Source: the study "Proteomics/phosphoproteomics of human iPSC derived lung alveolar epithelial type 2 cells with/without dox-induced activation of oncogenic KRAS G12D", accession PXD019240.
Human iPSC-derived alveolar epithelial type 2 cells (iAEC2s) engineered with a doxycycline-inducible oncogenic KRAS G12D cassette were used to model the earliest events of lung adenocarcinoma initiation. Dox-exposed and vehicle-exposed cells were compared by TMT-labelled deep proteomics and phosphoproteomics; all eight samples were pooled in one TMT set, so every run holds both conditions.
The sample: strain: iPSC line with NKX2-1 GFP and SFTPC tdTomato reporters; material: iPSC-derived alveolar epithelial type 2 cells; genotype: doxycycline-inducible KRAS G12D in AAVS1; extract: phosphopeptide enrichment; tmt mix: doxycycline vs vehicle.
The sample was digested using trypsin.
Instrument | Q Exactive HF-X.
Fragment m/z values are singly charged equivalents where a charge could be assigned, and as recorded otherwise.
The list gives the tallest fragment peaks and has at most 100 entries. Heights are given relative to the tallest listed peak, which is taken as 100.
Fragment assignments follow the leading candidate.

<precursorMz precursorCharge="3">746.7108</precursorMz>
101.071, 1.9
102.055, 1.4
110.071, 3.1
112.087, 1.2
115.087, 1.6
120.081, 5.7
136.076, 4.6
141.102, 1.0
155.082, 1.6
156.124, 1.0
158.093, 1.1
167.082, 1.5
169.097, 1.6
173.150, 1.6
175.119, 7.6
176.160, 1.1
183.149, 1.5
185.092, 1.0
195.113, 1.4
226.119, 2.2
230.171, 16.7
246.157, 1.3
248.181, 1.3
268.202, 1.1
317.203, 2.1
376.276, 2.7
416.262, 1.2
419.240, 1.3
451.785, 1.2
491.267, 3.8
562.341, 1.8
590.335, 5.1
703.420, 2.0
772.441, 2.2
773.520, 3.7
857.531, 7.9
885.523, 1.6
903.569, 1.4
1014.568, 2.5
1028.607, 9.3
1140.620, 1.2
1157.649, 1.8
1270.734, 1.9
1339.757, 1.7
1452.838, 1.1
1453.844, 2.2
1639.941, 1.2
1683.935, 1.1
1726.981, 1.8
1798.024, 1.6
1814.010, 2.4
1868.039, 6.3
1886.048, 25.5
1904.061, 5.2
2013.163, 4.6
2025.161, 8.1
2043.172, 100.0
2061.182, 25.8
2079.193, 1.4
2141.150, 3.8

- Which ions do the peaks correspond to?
  175.119 is y1, 246.157 is y2, 416.262 is y4, 773.520 is y5, 451.785 is y6^2, 317.203 is b1, 491.267 is b3, 590.335 is b4, 703.420 is b5, 158.093 is y1-NH3, 1028.607 is y8-H3PO4, 1157.649 is y9-H3PO4, 1270.734 is y10-H3PO4, 772.441 is b6-H3PO4, 885.523 is b7-H3PO4, 1014.568 is b8-H3PO4, 562.341 is a4, 102.055 is imm E, 112.087 is imm R-NH3, 230.171 is tag ion

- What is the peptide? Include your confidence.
  [TMT6plex]-SSSVLS[Phospho]LEGS[Phospho]EK[TMT6plex]GLAR
Est. probability: 99%

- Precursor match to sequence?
  The calculated value is m/z 746.7110, and the resulting error is -0.3 ppm.

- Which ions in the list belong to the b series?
  b1, b3, b4 and b5.